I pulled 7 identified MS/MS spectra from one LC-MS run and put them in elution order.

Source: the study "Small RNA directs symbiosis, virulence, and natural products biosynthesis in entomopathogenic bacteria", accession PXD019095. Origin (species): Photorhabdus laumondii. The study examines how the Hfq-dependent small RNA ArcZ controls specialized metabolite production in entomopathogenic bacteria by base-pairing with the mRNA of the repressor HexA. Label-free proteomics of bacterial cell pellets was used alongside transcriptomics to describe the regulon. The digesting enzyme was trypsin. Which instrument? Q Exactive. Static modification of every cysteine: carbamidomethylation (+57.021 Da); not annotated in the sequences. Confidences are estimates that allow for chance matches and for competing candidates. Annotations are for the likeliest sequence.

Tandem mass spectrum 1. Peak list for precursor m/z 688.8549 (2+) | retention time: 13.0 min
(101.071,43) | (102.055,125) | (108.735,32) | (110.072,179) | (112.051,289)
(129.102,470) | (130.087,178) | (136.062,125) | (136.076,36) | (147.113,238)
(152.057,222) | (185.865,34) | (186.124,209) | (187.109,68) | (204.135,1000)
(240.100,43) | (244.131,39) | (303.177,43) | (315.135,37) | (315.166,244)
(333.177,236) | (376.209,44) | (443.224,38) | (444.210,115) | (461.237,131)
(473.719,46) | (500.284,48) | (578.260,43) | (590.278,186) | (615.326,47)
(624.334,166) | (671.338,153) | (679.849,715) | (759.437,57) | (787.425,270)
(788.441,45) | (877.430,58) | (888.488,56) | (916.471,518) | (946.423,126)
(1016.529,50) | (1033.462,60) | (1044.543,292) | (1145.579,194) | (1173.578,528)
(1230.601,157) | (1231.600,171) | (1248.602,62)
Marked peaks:
| m/z | ion |
|---|---|
| 147.113 | y1 +K |
| 204.135 | y2 +G |
| 333.177 | y3 +E |
| 461.237 | y4 +Q |
| 590.278 | y5 +E |
| 877.430 | y8 +STV |
| 624.334 | y11^2 +TIR |
| 500.284 | b4 |
| 787.425 | b7 +STV |
| 916.471 | b8 +E |
| 1044.543 | b9 +Q |
| 1173.578 | b10 +E |
| 1230.601 | b11 +G |
| 129.102 | y1-18 |
| 130.087 | y1-17 |
| 186.124 | y2-18 |
| 187.109 | y2-17 |
| 315.166 | y3-18 |
| 443.224 | y4-18 |
| 444.210 | y4-17 |
| 615.326 | y11-18^2 |
| 671.338 | b6-17 |
| 102.055 | a1 |
| 759.437 | a7 |
| 888.488 | a8 |
| 1016.529 | a9 |
| 1145.579 | a10 |
| 679.849 | p-18^2 |
| 315.135 | internal QEG |
| 101.071 | immonium Q |
| 788.441 | b7 iso1 |
| 1231.600 | b11 iso1 |
Best match: ETIRSTVEQEGK [almost certain]
Explained intensity: 83%
Backbone bonds with an ion: 7 of 11
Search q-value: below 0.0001
From protein: Elongation factor G (fusA, Q7N9B2)
Residues: 492-503

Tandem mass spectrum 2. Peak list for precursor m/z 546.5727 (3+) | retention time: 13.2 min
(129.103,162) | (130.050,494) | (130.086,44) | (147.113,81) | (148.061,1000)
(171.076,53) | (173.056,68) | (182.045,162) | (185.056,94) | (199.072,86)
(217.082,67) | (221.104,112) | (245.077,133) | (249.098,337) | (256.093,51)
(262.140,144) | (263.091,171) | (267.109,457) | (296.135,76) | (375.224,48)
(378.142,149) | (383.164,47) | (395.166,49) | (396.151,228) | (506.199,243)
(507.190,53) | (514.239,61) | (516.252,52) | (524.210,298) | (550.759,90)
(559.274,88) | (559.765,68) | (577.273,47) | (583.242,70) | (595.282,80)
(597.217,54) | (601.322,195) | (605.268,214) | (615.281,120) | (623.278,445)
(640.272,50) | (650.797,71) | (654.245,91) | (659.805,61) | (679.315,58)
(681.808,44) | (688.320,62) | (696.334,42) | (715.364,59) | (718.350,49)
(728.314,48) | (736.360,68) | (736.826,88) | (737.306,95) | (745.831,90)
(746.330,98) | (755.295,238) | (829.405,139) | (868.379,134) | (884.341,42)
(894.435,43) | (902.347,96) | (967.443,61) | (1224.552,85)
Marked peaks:
| m/z | ion |
|---|---|
| 148.061 | y1 +E |
| 263.091 | y2 +D |
| 902.347 | y9 |
| 267.109 | b2 +EH |
| 396.151 | b3 +E |
| 524.210 | b4 +Q |
| 623.278 | b5 +V |
| 736.360 | b6 +I |
| 894.435 | b8 +TG |
| 516.252 | b9^2 +H |
| 559.765 | b10^2 +S |
| 659.805 | b12^2 +EA |
| 688.320 | b13^2 +G |
| 745.831 | b14^2 +D |
| 130.050 | y1-18 |
| 245.077 | y2-18 |
| 884.341 | y9-18 |
| 1224.552 | y12-18 |
| 746.330 | y14-17^2 |
| 249.098 | b2-18 |
| 378.142 | b3-18 |
| 506.199 | b4-18 |
| 605.268 | b5-18 |
| 718.350 | b6-18 |
| 550.759 | b10-18^2 |
| 615.281 | b11-18^2 |
| 650.797 | b12-18^2 |
| 679.315 | b13-18^2 |
| 736.826 | b14-18^2 |
| 595.282 | a5 |
| 173.056 | internal GD |
| 199.072 | internal SE-18 |
| 217.082 | internal SE |
| 296.135 | internal TGH |
| 383.164 | internal TGHS |
| 395.166 | internal HEQ |
Best match: EHEQVITGHSEAGDE [almost certain]
Explained intensity: 70%
Backbone bonds with an ion: 11 of 14
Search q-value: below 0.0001
From protein: Macrolide transporter subunit MacA (macA, A0A6L9JID5)
Residues: 356-370
Likely also present: DM[Oxidation]NNPEIDK (2+, m/z 546.24): y1 147.113, y2 262.140, y3 375.224, y5 601.322, y6 715.364, y7 829.405

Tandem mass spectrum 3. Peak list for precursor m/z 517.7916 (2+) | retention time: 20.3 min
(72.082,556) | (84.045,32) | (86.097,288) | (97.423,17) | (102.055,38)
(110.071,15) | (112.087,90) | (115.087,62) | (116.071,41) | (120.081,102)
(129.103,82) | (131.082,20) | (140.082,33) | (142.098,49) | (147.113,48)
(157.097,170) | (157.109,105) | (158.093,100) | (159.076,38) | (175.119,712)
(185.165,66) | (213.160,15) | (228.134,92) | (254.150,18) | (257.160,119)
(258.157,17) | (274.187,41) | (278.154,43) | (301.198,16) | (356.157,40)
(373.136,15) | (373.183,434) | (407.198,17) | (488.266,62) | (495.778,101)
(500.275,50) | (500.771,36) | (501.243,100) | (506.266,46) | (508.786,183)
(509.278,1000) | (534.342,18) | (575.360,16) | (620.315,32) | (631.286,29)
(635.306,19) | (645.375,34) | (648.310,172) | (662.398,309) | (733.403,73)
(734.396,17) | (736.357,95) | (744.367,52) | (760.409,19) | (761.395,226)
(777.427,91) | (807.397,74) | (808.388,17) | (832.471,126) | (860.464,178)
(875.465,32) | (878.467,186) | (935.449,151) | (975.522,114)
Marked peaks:
| m/z | ion |
|---|---|
| 175.119 | y1 +R |
| 274.187 | y2 +V |
| 534.342 | y4 +FI |
| 662.398 | y5 +Q |
| 777.427 | y6 +D |
| 878.467 | y7 +T |
| 258.157 | b2 +RT |
| 373.183 | b3 +D |
| 501.243 | b4 +Q |
| 648.310 | b5 +F |
| 761.395 | b6 +I |
| 860.464 | b7 +V |
| 157.109 | y1-18 |
| 158.093 | y1-17 |
| 257.160 | y2-17 |
| 645.375 | y5-17 |
| 356.157 | b3-17 |
| 631.286 | b5-17 |
| 744.367 | b6-17 |
| 620.315 | a5 |
| 733.403 | a6 |
| 832.471 | a7 |
| 508.786 | p-18^2 |
| 509.278 | p-17^2 |
| 185.165 | internal IV-28 |
| 213.160 | internal IV |
| 72.082 | immonium V |
| 84.045 | immonium Q-17 |
| 86.097 | immonium L/I |
| 112.087 | immonium R-17 |
| 120.081 | immonium F |
| 734.396 | a6 iso1 |
Best match: RTDQFIVR [almost certain]
Explained intensity: 77%
Backbone bonds with an ion: 7 of 7
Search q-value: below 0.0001
From protein: Large ribosomal subunit protein uL2 (rplB, Q7MYF4)
Residues: 262-269
Likely also present: VGAATEVEMK (2+, m/z 517.76): y1 147.113, b2 157.097, b3 228.134, y2 278.154, y3 407.198, y4 506.266, y5 635.306, y6 736.357, y7 807.397, y9 935.449

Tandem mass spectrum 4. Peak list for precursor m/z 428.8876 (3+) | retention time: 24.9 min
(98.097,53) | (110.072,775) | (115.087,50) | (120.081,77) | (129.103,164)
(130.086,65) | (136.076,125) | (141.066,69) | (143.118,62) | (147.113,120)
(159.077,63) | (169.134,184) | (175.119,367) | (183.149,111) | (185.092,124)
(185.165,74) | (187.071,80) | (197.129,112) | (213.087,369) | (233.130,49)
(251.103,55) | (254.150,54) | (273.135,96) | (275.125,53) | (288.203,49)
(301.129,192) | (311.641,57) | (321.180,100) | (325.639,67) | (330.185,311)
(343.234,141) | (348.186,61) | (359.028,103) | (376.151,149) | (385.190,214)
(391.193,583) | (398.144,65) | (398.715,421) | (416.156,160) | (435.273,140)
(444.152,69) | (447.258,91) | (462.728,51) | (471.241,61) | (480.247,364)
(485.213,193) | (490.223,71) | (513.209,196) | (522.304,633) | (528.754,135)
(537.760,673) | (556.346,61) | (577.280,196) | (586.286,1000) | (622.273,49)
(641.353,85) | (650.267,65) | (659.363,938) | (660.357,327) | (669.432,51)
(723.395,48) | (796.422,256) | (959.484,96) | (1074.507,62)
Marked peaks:
| m/z | ion |
|---|---|
| 175.119 | y1 +R |
| 288.203 | y2 +I |
| 435.273 | y3 +F |
| 522.304 | y4 +S |
| 659.363 | y5 +H |
| 330.185 | y5^2 |
| 796.422 | y6 +H |
| 398.715 | y6^2 |
| 959.484 | y7 +Y |
| 480.247 | y7^2 |
| 1074.507 | y8 +D |
| 537.760 | y8^2 |
| 586.286 | y9^2 +P |
| 391.193 | y9^3 |
| 641.353 | y5-18 |
| 321.180 | y5-18^2 |
| 528.754 | y8-18^2 |
| 577.280 | y9-18^2 |
| 490.223 | b8-18^2 |
| 183.149 | a2 |
| 185.092 | internal PD-28 |
| 213.087 | internal PD |
| 273.135 | internal YH-28 |
| 275.125 | internal HH |
| 301.129 | internal YH |
| 348.186 | internal SFI |
| 376.151 | internal PDY |
| 416.156 | internal DYH |
| 513.209 | internal PDYH |
| 650.267 | internal PDYHH |
| 110.072 | immonium H |
| 120.081 | immonium F |
| 136.076 | immonium Y |
| 660.357 | y5 iso1 |
Best match: LPDYHHSFIR [almost certain]
Explained intensity: 78%
Backbone bonds with an ion: 9 of 9
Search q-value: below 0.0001
From protein: Histidinol-phosphatase (GPY51_12165, A0A6L9JS84)
Residues: 260-269

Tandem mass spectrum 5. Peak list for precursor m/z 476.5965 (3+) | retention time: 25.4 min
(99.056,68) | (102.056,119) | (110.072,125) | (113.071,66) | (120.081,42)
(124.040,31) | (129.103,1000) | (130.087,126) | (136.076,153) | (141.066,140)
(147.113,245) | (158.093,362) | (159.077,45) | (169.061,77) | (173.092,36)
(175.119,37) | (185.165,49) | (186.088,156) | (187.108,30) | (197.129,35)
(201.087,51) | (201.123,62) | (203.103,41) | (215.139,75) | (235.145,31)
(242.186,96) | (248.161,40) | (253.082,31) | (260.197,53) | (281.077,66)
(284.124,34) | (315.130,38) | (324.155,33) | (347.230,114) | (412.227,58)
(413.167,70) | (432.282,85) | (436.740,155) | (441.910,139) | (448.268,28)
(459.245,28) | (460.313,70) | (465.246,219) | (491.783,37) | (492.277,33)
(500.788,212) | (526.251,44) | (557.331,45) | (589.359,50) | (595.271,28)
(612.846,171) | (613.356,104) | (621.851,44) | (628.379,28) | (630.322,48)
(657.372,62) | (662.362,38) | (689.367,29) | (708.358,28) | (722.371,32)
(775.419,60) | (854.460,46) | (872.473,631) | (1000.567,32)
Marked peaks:
| m/z | ion |
|---|---|
| 147.113 | y1 +K |
| 260.197 | y2 +I |
| 347.230 | y3 +S |
| 460.313 | y4 +I |
| 589.359 | y5 +E |
| 775.419 | y7 +GE |
| 872.473 | y8 +P |
| 436.740 | y8^2 |
| 1000.567 | y9 +K |
| 500.788 | y9^2 |
| 557.331 | y10^2 +I |
| 621.851 | y11^2 +E |
| 657.372 | y12^2 +A |
| 186.088 | b2 +NA |
| 315.130 | b3 +E |
| 129.103 | y1-18 |
| 130.087 | y1-17 |
| 242.186 | y2-18 |
| 854.460 | y8-18 |
| 491.783 | y9-18^2 |
| 492.277 | y9-17^2 |
| 612.846 | y11-18^2 |
| 169.061 | b2-17 |
| 158.093 | a2 |
| 173.092 | internal AE-28 |
| 201.087 | internal AE |
| 201.123 | internal IS |
| 284.124 | internal PGE |
| 413.167 | internal PGEE |
| 526.251 | internal PGEEI |
| 102.056 | immonium E |
| 613.356 | y11-18^2 iso1 |
Best match: NAEIKPGEEISIK [almost certain]
Explained intensity: 70%
Backbone bonds with an ion: 11 of 12
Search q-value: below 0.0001
From protein: DUF945 family protein (GPY51_03915, A0A6L9JGS7)
Residues: 81-93

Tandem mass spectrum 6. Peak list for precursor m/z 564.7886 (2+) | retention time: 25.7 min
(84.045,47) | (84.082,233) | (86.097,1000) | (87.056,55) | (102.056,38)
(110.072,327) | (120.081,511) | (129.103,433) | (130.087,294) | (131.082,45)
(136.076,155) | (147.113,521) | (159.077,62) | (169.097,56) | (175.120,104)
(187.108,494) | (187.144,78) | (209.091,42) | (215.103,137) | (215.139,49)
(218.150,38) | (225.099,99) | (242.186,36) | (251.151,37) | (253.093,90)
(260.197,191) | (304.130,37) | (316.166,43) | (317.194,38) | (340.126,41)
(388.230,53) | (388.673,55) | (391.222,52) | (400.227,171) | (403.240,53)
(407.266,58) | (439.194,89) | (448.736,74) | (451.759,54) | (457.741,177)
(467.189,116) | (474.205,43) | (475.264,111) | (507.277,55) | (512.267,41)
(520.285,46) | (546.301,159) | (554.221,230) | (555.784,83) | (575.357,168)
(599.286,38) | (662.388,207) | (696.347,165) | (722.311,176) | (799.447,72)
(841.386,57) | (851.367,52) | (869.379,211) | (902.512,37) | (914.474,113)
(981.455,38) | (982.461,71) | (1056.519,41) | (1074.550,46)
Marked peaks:
| m/z | ion |
|---|---|
| 147.113 | y1 +K |
| 260.197 | y2 +L |
| 407.266 | y3 +F |
| 575.357 | y5 +PA |
| 662.388 | y6 +S |
| 799.447 | y7 +H |
| 400.227 | y7^2 |
| 914.474 | y8 +D |
| 457.741 | y8^2 |
| 507.277 | y9^2 +V |
| 215.103 | b2 +DV |
| 467.189 | b4 +DH |
| 554.221 | b5 +S |
| 722.311 | b7 +PA |
| 869.379 | b8 +F |
| 982.461 | b9 +L |
| 129.103 | y1-18 |
| 130.087 | y1-17 |
| 242.186 | y2-18 |
| 391.222 | y7-18^2 |
| 448.736 | y8-18^2 |
| 851.367 | b8-18 |
| 187.108 | a2 |
| 439.194 | a4 |
| 841.386 | a8 |
| 555.784 | p-18^2 |
| 169.097 | internal PA |
| 225.099 | internal HS |
| 253.093 | internal DH |
| 316.166 | internal PAF |
| 340.126 | internal DHS |
| 84.082 | immonium K-17 |
| 86.097 | immonium L/I |
| 110.072 | immonium H |
| 120.081 | immonium F |
Best match: DVDHSPAFLK [almost certain]
Explained intensity: 79%
Backbone bonds with an ion: 8 of 9
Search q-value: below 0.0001
From protein: Regulatory protein RecX (GPY51_20635, A0A6L9JU29)
Residues: 304-313

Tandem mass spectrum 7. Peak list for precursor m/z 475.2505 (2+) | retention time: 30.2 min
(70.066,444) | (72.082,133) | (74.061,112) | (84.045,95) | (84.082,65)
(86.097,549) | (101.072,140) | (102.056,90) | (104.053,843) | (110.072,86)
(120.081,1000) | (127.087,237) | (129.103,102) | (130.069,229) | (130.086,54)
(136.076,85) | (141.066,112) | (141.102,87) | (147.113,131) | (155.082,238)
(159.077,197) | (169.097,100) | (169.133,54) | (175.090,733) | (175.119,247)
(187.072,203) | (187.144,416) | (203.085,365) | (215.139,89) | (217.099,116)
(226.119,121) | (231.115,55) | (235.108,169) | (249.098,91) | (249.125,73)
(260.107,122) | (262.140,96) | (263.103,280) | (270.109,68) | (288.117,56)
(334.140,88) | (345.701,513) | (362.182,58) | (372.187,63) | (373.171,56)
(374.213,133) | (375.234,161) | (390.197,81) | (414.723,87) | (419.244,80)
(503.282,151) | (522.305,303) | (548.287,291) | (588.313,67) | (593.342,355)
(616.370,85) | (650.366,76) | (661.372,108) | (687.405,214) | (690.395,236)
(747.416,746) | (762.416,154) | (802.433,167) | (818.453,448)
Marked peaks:
| m/z | ion |
|---|---|
| 175.119 | y1 +R |
| 375.234 | y3 +TV |
| 522.305 | y4 +F |
| 593.342 | y5 +A |
| 690.395 | y6 +P |
| 345.701 | y6^2 |
| 747.416 | y7 +G |
| 374.213 | y7^2 |
| 818.453 | y8 +A |
| 203.085 | b2 +MA |
| 260.107 | b3 +G |
| 175.090 | a2 |
| 127.087 | internal GP-28 |
| 141.102 | internal PA-28 |
| 155.082 | internal GP |
| 169.097 | internal PA |
| 226.119 | internal AGP |
| 231.115 | internal FT-18 |
| 249.125 | internal FT |
| 70.066 | immonium P |
| 72.082 | immonium V |
| 74.061 | immonium T |
| 104.053 | immonium M |
| 120.081 | immonium F |
Best match: MAGPAFTVR [almost certain]
Explained intensity: 59%
Backbone bonds with an ion: 7 of 8
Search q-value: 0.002
From protein: Putative 4-hydroxy-4-methyl-2-oxoglutarate aldolase (GPY51_18830, A0A6L9JRR3)
Residues: 47-55
Likely also present: GETIEMLR (2+, m/z 474.75): b2 187.072, b3 288.117, y3 419.244, y4 548.287, y5 661.372, y6 762.416